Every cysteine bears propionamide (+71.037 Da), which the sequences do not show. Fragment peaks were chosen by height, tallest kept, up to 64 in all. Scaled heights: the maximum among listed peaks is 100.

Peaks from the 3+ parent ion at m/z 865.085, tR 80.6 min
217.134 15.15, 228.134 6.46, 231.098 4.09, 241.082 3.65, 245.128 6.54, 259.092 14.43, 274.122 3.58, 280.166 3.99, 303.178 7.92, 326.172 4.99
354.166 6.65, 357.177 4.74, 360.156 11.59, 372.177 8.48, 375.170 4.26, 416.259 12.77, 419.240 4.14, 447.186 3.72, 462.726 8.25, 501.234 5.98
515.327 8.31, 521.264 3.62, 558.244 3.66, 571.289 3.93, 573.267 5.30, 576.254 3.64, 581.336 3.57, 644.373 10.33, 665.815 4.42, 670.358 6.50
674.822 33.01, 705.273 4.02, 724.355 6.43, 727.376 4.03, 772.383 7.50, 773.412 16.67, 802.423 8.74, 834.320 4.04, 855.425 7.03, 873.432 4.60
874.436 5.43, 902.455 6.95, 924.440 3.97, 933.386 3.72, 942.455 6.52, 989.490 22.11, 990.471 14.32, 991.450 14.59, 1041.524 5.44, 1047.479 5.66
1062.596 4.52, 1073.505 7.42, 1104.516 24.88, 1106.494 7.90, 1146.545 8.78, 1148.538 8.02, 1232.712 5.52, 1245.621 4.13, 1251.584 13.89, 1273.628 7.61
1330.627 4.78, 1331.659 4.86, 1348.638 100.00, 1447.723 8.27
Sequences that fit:
1. EEIFGPVTCVVPFDSEEEVIQR (confident, 99%)
Modified residues: only the fixed ones
Formula: C115H177N27O39S
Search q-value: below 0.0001
Ion assignments:
217.134 15.15 = int PF-CO, 228.134 6.46 = none, 231.098 4.09 = a2+, 241.082 3.65 = b2-H2O+, 245.128 6.54 = int PF, 259.092 14.43 = b2+, 274.122 3.58 = int CV, 280.166 3.99 = none, 303.178 7.92 = y2+, 326.172 4.99 = none
354.166 6.65 = b3-H2O+, 357.177 4.74 = none, 360.156 11.59 = int PFD, 372.177 8.48 = b3+, 375.170 4.26 = int VTC, 416.259 12.77 = y3+, 419.240 4.14 = none, 447.186 3.72 = int PFDS, 462.726 8.25 = none, 501.234 5.98 = b4-H2O+
515.327 8.31 = y4+, 521.264 3.62 = none, 558.244 3.66 = none, 571.289 3.93 = int PVTCV, 573.267 5.30 = none, 576.254 3.64 = none, 581.336 3.57 = none, 644.373 10.33 = y5+, 665.815 4.42 = y11-H2O++, 670.358 6.50 = int PVTCVV
674.822 33.01 = y11++, 705.273 4.02 = int PFDSEE, 724.355 6.43 = y12++, 727.376 4.03 = none, 772.383 7.50 = b7+, 773.412 16.67 = y6+, 802.423 8.74 = none, 834.320 4.04 = none, 855.425 7.03 = b8-H2O+, 873.432 4.60 = b8+
874.436 5.43 = none, 902.455 6.95 = y7+, 924.440 3.97 = none, 933.386 3.72 = none, 942.455 6.52 = none, 989.490 22.11 = y8+, 990.471 14.32 = none, 991.450 14.59 = none, 1041.524 5.44 = none, 1047.479 5.66 = b9+
1062.596 4.52 = none, 1073.505 7.42 = none, 1104.516 24.88 = y9+, 1106.494 7.90 = none, 1146.545 8.78 = b10+, 1148.538 8.02 = none, 1232.712 5.52 = none, 1245.621 4.13 = b11+, 1251.584 13.89 = y10+, 1273.628 7.61 = none
1330.627 4.78 = y11-H2O+, 1331.659 4.86 = none, 1348.638 100.00 = y11+, 1447.723 8.27 = y12+

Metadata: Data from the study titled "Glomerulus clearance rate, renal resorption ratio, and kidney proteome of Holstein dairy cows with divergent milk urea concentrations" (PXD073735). Sample from Bos taurus. Conditions of this sample: strain: German Holstein; material: kidney cortex and medulla; medium: total mixed ration, 15% crude protein. For digestion, trypsin was used. Recorded on Q Exactive HF.